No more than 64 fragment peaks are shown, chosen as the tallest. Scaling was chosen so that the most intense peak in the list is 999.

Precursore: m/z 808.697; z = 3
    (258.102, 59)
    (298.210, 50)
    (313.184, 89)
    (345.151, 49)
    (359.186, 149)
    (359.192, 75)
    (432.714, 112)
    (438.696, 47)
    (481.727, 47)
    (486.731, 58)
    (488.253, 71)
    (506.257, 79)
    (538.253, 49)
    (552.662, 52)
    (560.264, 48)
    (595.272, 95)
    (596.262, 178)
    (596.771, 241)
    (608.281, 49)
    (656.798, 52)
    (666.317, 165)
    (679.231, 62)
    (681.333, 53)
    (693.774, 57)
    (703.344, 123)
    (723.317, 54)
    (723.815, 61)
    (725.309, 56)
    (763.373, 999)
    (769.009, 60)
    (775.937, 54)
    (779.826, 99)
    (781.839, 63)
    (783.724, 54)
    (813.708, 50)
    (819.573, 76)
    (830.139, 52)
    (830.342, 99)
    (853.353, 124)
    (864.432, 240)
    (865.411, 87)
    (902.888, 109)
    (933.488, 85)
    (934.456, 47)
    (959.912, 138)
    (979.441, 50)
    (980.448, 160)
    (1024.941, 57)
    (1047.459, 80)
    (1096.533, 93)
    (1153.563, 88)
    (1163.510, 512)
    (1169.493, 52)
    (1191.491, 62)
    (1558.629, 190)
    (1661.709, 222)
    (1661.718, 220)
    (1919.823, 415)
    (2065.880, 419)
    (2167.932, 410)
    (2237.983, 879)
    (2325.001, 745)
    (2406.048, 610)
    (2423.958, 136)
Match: VSATFNVFHDDPDDTPAEQYR (near certain)
PTMs: none
Theoretical neutral mass: 2423.0666 Da
Explained intensity: 52%
Bonds covered: 13 of 20
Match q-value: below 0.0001
Taxon: Caulobacter vibrioides
Observed mass: 2423.069 Da
Order not fixed by the main ion series: A3-T4, H9-D11, P12-D13, E18-R21
Annotation:
    (258.102, 59) <?>
    (298.210, 50) <?>
    (313.184, 89) <?>
    (345.151, 49) <?>
    (359.186, 149) <?>
    (359.192, 75) <b4+>
    (432.714, 112) <y7++>
    (438.696, 47) <?>
    (481.727, 47) <?>
    (486.731, 58) <?>
    (488.253, 71) <b5-H2O+>
    (506.257, 79) <b5+>
    (538.253, 49) <?>
    (552.662, 52) <?>
    (560.264, 48) <?>
    (595.272, 95) <y4+>
    (596.262, 178) <y10++>
    (596.771, 241) <?>
    (608.281, 49) <b11-H2O++>
    (656.798, 52) <b12-H2O++>
    (666.317, 165) <y5+>
    (679.231, 62) <?>
    (681.333, 53) <?>
    (693.774, 57) <?>
    (703.344, 123) <?>
    (723.317, 54) <b13++>
    (723.815, 61) <b13++ 13C>
    (725.309, 56) <?>
    (763.373, 999) <y6+>
    (769.009, 60) <?>
    (775.937, 54) <?>
    (779.826, 99) <y13++>
    (781.839, 63) <?>
    (783.724, 54) <?>
    (813.708, 50) <?>
    (819.573, 76) <?>
    (830.139, 52) <?>
    (830.342, 99) <?>
    (853.353, 124) <y14++>
    (864.432, 240) <y7+>
    (865.411, 87) <?>
    (902.888, 109) <y15++>
    (933.488, 85) <?>
    (934.456, 47) <?>
    (959.912, 138) <y16++>
    (979.441, 50) <y8+>
    (980.448, 160) <?>
    (1024.941, 57) <y17-NH3++>
    (1047.459, 80) <?>
    (1096.533, 93) <?>
    (1153.563, 88) <?>
    (1163.510, 512) <?>
    (1169.493, 52) <?>
    (1191.491, 62) <?>
    (1558.629, 190) <y13+>
    (1661.709, 222) <b15+>
    (1661.718, 220) <?>
    (1919.823, 415) <?>
    (2065.880, 419) <y17+>
    (2167.932, 410) <?>
    (2237.983, 879) <y19+>
    (2325.001, 745) <y20+>
    (2406.048, 610) <?>
    (2423.958, 136) <?>

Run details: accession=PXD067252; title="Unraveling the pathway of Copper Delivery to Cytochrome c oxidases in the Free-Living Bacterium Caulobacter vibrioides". The sample originates from Caulobacter vibrioides NA1000. Experimental condition: strain: NA1000; material: whole cells. Protease: trypsin. The data come from timsTOF Pro.